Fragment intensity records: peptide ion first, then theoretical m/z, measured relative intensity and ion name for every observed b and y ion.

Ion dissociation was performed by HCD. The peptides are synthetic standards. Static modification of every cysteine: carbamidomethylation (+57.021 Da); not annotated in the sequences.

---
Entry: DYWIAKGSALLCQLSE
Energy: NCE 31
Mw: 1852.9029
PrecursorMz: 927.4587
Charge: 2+
mz: [148.060, 235.092, 279.098, 348.177, 465.177, 476.235, 496.745, 553.287, 578.261, 603.313, 609.830, 636.266, 649.298, 689.845, 749.350, 753.874, 777.393, 810.416, 834.414, 862.434, 921.446, 992.484, 1105.568, 1205.620, 1218.652, 1276.657, 1378.682, 1389.741, 1506.741]
intensity: [12, 46, 18, 14, 100, 16, 1, 9, 39, 1, 9, 23, 25, 2, 7, 2, 4, 19, 8, 4, 13, 18, 41, 13, 36, 22, 9, 9, 10]
annotation: ["y1", "y2", "b2", "y3", "b3", "y4", "b9^2", "b10^2", "b4", "y11^2", "b11^2", "y5", "b5", "b12^2", "y6", "b13^2", "b6", "b14^2", "b7", "y7", "b8", "b9", "b10", "y11", "b11", "y12", "b12", "y13", "b13"]

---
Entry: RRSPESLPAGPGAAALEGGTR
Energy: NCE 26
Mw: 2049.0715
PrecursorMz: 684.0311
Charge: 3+
mz: [175.119, 200.624, 313.672, 357.188, 390.210, 400.242, 413.730, 462.257, 497.775, 500.265, 519.252, 526.286, 528.775, 603.323, 612.820, 632.336, 638.841, 669.362, 674.360, 703.373, 709.879, 766.421, 774.410, 825.926, 826.453, 830.942, 845.448, 859.453, 869.442, 887.963, 902.469, 938.487, 947.492, 999.522, 1051.564, 1056.543, 1127.580, 1224.633, 1424.749]
intensity: [13, 8, 51, 15, 52, 6, 37, 13, 26, 33, 12, 43, 18, 9, 49, 13, 14, 21, 43, 17, 17, 11, 26, 10, 27, 100, 10, 9, 5, 6, 10, 15, 8, 25, 15, 20, 11, 23, 10]
annotation: ["y1", "b3^2", "b5^2", "b6^2", "y4", "b3", "b7^2", "b8^2", "b9^2", "y11^2", "y5", "b10^2", "y12^2", "b12^2", "y14^2", "y6", "b13^2", "y15^2", "b14^2", "y7", "b15^2", "b16^2", "y8", "y18^2", "b7", "b17^2", "y9", "b18^2", "y19^2", "b19^2", "y10", "b20^2", "y20^2", "y11", "b10", "y12", "y13", "y14", "y16"]

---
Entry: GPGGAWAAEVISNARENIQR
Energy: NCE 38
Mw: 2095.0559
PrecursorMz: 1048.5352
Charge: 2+
mz: [155.081, 175.119, 212.103, 269.124, 303.178, 340.162, 416.262, 526.241, 530.305, 597.278, 650.360, 659.347, 668.315, 797.358, 878.958, 896.426, 942.987, 971.498, 1020.024, 1087.560, 1200.644]
intensity: [9, 100, 29, 32, 23, 55, 8, 32, 42, 28, 32, 21, 19, 15, 26, 7, 8, 9, 17, 9, 6]
annotation: ["b2", "y1", "b3", "b4", "y2", "b5", "y3", "b6", "y4", "b7", "y11^2", "y5", "b8", "b9", "y15^2", "b10", "y17^2", "y18^2", "y19^2", "y9", "y10"]